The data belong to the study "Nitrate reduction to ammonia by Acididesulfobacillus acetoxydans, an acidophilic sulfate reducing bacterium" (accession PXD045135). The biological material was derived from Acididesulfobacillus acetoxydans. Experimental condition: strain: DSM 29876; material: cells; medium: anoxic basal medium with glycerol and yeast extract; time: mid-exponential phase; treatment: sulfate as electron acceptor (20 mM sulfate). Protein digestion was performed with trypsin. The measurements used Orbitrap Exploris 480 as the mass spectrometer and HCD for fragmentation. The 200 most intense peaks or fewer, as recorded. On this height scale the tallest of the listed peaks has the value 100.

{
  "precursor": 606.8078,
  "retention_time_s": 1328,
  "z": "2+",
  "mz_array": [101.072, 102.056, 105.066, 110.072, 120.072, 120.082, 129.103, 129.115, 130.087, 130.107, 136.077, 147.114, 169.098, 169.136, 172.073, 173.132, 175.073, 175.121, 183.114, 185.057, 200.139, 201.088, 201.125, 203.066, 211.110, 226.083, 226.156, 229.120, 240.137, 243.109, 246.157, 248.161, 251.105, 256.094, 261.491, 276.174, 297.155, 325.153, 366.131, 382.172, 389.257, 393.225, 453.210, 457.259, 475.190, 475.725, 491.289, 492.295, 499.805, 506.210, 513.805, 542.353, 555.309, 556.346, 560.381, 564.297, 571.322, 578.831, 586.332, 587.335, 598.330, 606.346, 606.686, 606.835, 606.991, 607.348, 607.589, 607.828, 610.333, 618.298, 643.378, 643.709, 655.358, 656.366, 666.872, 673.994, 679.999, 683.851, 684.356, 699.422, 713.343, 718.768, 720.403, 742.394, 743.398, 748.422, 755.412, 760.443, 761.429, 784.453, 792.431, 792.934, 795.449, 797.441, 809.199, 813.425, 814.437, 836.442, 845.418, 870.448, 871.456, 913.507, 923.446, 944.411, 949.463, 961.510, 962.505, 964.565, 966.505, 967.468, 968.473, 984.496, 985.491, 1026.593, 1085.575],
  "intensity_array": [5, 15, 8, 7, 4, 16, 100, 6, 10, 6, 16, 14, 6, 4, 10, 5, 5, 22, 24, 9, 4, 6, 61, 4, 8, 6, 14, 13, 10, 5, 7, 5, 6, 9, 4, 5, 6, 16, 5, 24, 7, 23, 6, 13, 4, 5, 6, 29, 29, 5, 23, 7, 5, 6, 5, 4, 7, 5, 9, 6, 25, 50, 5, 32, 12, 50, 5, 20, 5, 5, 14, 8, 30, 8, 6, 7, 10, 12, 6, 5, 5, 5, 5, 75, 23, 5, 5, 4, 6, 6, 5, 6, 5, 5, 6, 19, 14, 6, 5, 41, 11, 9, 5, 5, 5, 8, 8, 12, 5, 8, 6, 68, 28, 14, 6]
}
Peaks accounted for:
102.056,a1
120.082,imm. F
129.115,imm. R
136.077,imm. Y
172.073,int(NG)
175.121,y1
201.125,a2
211.110,b2-18
229.120,b2
243.109,int(NGA)
246.157,y2
251.105,int(SY)
325.153,b3-18
382.172,b4-18
393.225,y3
453.210,b5-18
492.295,y4
655.358,y5
656.366,y5 iso1
742.394,y6
743.398,y6 iso1
813.425,y7
870.448,y8
871.456,y8 iso1
967.468,b9
968.473,b9 iso1
984.496,y9
985.491,y9 iso1
Proposed peptide: EVNGASYVFAR
Confidence in the match: 99%
Mods: none
Error: +6.2 ppm
Matched intensity: 41%
Protein match: Glycine--tRNA ligase beta subunit (glyS, A0A8S0VYY1)
Location: 108-118
Organism: Acididesulfobacillus acetoxydans
Observed mass: 1211.601 Da
Order not shown by the fragments: E1-V2